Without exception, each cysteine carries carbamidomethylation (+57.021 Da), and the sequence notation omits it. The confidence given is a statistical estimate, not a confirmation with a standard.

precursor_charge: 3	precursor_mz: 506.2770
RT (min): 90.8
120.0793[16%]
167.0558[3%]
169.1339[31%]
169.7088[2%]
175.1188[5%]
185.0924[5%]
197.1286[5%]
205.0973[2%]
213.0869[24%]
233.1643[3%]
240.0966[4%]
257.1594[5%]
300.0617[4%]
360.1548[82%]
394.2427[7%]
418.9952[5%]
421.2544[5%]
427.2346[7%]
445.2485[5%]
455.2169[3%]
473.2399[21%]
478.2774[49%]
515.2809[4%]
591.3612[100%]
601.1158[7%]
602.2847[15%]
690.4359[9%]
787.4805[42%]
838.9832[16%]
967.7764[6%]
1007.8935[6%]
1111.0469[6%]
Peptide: [Delta:H(2)C(2)]-ADFLEQPVLGFVR, probability 90%
Mods: an acetaldehyde adduct on the N-terminus; Calculated monoisotopic mass: 1515.8086 Da; Matched intensity: 84%; Backbone bonds with an ion: 10 of 12; Residues whose order the peaks leave open: A1-D2, F11-V12
Explained peaks:
* 120.08 = F immonium
* 169.13 = internal PV-CO
* 175.12 = y1
* 185.09 = a2
* 197.13 = internal PV
* 205.10 = internal GF
* 213.09 = b2
* 257.16 = y2-NH3
* 360.15 = b3
* 394.24 = y7(2+)
* 421.25 = y3
* 473.24 = b4
* 478.28 = y4
* 591.36 = y5
* 602.28 = b5
* 690.44 = y6
* 787.48 = y7

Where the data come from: Protease for the digest: trypsin. Run on Q Exactive.